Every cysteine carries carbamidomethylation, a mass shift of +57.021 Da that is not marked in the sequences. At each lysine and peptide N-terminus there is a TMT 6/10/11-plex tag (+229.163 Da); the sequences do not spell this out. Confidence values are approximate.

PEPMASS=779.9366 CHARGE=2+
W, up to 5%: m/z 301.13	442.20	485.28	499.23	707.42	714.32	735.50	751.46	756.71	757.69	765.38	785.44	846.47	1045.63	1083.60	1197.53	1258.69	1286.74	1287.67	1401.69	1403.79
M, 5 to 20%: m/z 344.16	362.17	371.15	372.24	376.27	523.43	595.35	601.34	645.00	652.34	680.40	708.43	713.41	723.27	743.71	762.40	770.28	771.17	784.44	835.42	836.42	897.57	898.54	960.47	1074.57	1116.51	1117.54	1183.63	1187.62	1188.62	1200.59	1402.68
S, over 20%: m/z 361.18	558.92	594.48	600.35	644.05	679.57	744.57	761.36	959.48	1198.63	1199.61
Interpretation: AALDLAIWDWR
Certainty: firm, 99%
Mods: only the fixed ones | Molecular formula: C71[13C]4H112N17[15N]O18 | Monoisotopic mass: 1557.8507 Da | Precursor mass error: +5.1 ppm | Explained intensity: 48% | Backbone bonds with an ion: 9 of 10 | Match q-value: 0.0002 | Neutral mass: 1557.859 Da
Fragment matches: {"b1": 301.13, "y2": 361.18, "y2 13C": 362.17, "b2": 372.24, "b3": 485.28, "y9++": 594.48, "b4": 600.35, "b4 13C": 601.34, "b5": 713.41, "b5 13C": 714.32, "b6": 784.44, "b6 13C": 785.44, "y6": 846.47, "b7": 897.57, "b7 13C": 898.54, "y7": 959.48, "y7 13C": 960.47, "y8": 1074.57, "b8": 1083.60, "y9": 1187.62, "y9 13C": 1188.62, "b9": 1198.63, "b9 13C": 1199.61, "y10": 1258.69}

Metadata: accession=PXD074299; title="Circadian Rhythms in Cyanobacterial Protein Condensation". The sample was obtained from Synechococcus elongatus PCC 7942 = FACHB-805. The sample: strain: PCC 7942; time: dawn; extract: soluble supernatant fraction. Protease for the digest: trypsin. Peptides were fragmented with CID and the spectra were recorded on Orbitrap Fusion Lumos. The fragment scans are low resolution (about ±0.5 m/z).